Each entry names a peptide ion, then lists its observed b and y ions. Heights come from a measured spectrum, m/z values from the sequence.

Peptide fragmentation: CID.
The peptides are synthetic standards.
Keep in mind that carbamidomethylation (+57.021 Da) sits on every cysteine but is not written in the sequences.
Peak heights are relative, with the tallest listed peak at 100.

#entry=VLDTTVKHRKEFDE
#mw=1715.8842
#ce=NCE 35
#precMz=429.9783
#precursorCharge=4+
|ProductMz|int|Annotation|
|---|---|---|
|148.060|17.7|y(1)|
|213.160|53.1|b(2)|
|263.087|3.5|y(2)|
|275.136|0.6|y(6)^3|
|320.823|1.3|y(7)^3|
|328.187|10.4|b(3)|
|334.150|4.3|y(5)^2|
|350.873|1.7|b(9)^3|
|393.572|11.3|b(10)^3|
|396.544|3.7|y(9)^3|
|410.156|72.0|y(3)|
|429.234|0.1|b(4)|
|430.226|1.9|y(10)^3|
|436.586|3.4|b(11)^3|
|447.756|5.8|b(8)^2|
|485.609|9.9|b(12)^3|
|525.806|7.6|b(9)^2|
|530.282|27.4|b(5)|
|539.198|7.6|y(4)|
|544.778|100.0|y(8)^2|
|594.312|24.0|y(9)^2|
|629.350|1.7|b(6)|
|644.836|44.0|y(10)^2|
|654.375|0.3|b(11)^2|
|667.293|0.8|y(5)|
|695.360|39.7|y(11)^2|
|727.909|2.0|b(12)^2|
|752.873|14.4|y(12)^2|
|757.445|1.1|b(7)|
|785.423|0.1|b(13)^2|
|823.394|0.2|y(6)|
|894.504|0.1|b(8)|
|960.453|0.7|y(7)|
|1088.548|0.1|y(8)|

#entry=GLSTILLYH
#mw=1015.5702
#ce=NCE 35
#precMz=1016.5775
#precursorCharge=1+
|ProductMz|int|Annotation|
|---|---|---|
|319.140|29.4|y(2)|
|432.224|61.9|y(3)|
|472.277|9.3|b(5)|
|545.308|80.5|y(4)|
|585.361|63.9|b(6)|
|658.392|9.4|y(5)|
|698.445|74.0|b(7)|
|759.440|32.8|y(6)|
|846.472|42.1|y(7)|
|861.508|100.0|b(8)|

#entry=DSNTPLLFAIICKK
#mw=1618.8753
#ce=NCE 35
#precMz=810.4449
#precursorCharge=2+
|ProductMz|int|Annotation|
|---|---|---|
|275.208|1.8|y(2)|
|317.109|1.5|b(3)|
|418.157|17.7|b(4)|
|435.238|14.5|y(3)|
|440.260|0.7|y(7)^2|
|496.802|1.7|y(8)^2|
|515.210|1.5|b(5)|
|548.323|23.5|y(4)|
|553.344|1.1|y(9)^2|
|601.870|44.4|y(10)^2|
|628.294|2.1|b(6)|
|652.394|17.6|y(11)^2|
|661.407|14.2|y(5)|
|709.415|12.4|y(12)^2|
|732.444|28.1|y(6)|
|741.378|5.1|b(7)|
|752.931|62.3|y(13)^2|
|879.512|45.8|y(7)|
|888.446|4.3|b(8)|
|959.483|4.7|b(9)|
|992.596|20.9|y(8)|
|1072.567|5.9|b(10)|
|1105.680|6.2|y(9)|
|1185.651|5.5|b(11)|
|1202.733|100.0|y(10)|
|1303.781|4.3|y(11)|
|1345.682|1.6|b(12)|
|1417.824|0.8|y(12)|
|1473.777|1.3|b(13)|

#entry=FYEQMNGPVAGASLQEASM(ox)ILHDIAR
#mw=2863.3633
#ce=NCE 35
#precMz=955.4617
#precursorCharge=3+
|ProductMz|int|Annotation|
|---|---|---|
|311.139|11.3|b(2)|
|359.240|4.2|y(3)|
|362.709|0.2|y(6)^2|
|419.251|2.0|y(7)^2|
|440.182|10.4|b(3)|
|474.267|5.1|y(4)|
|536.284|1.1|y(9)^2|
|568.240|14.8|b(4)|
|611.326|9.7|y(5)|
|636.324|1.5|y(11)^2|
|699.281|23.0|b(5)|
|700.354|12.6|y(12)^2|
|724.410|8.6|y(6)|
|800.412|13.3|y(14)^2|
|813.324|21.9|b(6)|
|835.930|7.8|y(15)^2|
|837.494|6.3|y(7)|
|864.441|100.0|y(16)^2|
|870.345|21.5|b(7)|
|899.959|89.1|y(17)^2|
|949.494|0.6|y(18)^2|
|967.398|4.1|b(8)|
|984.530|0.6|y(8)|
|1066.466|12.0|b(9)|
|1071.562|4.6|y(9)|
|1137.503|9.0|b(10)|
|1142.599|2.2|y(10)|
|1194.525|1.0|b(11)|
|1196.059|2.6|b(22)^2|
|1213.102|40.3|y(23)^2|
|1253.573|0.4|b(23)^2|
|1265.562|2.5|b(12)|
|1271.641|1.6|y(11)|
|1310.115|0.7|b(24)^2|
|1345.633|1.5|b(25)^2|
|1352.594|0.7|b(13)|
|1359.155|0.4|y(25)^2|
|1399.700|2.8|y(12)|
|1465.678|1.6|b(14)|
|1512.784|0.5|y(13)|
|1599.816|0.7|y(14)|
|1722.779|0.4|b(16)|
|1793.816|0.3|b(17)|

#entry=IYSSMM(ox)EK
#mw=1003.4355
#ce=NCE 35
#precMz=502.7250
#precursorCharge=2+
|ProductMz|int|Annotation|
|---|---|---|
|147.113|0.2|y(1)|
|276.155|1.7|y(2)|
|277.155|27.5|b(2)|
|364.187|5.2|b(3)|
|364.651|0.5|y(6)^2|
|423.191|1.5|y(3)|
|446.183|2.4|y(7)^2|
|451.219|0.5|b(4)|
|554.231|2.3|y(4)|
|582.259|0.8|b(5)|
|641.263|7.3|y(5)|
|728.295|100.0|y(6)|
|729.295|25.0|b(6)|
|858.337|0.8|b(7)|
|891.359|7.1|y(7)|